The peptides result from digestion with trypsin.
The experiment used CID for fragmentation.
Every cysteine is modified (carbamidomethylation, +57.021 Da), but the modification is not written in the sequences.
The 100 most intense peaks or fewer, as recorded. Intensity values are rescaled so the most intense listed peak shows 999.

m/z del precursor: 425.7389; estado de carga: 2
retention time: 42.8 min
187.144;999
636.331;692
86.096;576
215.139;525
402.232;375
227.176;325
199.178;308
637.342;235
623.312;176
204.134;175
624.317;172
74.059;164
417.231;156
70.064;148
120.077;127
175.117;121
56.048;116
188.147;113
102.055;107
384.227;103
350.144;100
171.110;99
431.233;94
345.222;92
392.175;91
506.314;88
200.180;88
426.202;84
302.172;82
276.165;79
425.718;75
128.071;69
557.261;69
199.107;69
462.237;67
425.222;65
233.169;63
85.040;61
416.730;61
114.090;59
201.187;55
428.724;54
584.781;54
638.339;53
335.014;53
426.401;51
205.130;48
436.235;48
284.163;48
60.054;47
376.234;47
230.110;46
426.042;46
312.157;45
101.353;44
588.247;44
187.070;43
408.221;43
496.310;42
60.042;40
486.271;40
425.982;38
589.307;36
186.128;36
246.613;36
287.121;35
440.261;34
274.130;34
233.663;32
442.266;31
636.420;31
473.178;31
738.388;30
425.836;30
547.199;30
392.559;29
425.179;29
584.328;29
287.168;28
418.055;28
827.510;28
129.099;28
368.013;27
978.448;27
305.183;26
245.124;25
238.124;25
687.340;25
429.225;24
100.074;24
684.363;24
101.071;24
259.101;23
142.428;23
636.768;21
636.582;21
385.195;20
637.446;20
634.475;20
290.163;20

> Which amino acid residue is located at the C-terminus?
K = lysine.

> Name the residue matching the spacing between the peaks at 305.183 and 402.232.
Gap of 97.049 observed, consistent with residue mass 97.053 for proline (P).

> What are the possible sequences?
TLSFPTGK
Estimated confidence: 99%
Runners-up: nothing close

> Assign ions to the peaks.
204.134 is y2; 305.183 is y3; 402.232 is y4; 636.331 is y6; 215.139 is b2; 302.172 is b3; 287.168 is y3-H2O; 384.227 is y4-H2O; 284.163 is b3-H2O; 431.233 is b4-H2O; 74.059 is a1; 187.144 is a2; 416.730 is parent-H2O 2+; 417.231 is parent-NH3 2+; 199.107 is int. PT; 70.064 is P immonium; 86.096 is L/I immonium; 188.147 is a2 M+1